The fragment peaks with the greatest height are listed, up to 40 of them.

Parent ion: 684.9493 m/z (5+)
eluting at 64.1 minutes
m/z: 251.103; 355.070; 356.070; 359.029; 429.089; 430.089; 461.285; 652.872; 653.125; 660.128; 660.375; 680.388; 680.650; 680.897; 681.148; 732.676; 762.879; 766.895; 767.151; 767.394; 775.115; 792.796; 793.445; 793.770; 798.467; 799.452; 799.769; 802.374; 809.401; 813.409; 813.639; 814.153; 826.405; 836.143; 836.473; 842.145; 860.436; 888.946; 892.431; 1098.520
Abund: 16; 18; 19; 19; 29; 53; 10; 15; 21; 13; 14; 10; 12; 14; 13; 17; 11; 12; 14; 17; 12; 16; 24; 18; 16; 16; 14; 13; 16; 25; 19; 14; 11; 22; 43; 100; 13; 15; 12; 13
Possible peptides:
#1 GLWNAQRQLALEEQHEREGSGDEETLALLK [60%]
Measured neutral mass: 3419.710 Da
Marked peaks:
b7-NH3	809.401
y16^2+	892.431

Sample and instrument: Biological source: Mus musculus. Proteolysis: trypsin. Instrument and fragmentation method: Q Exactive HF-X, HCD.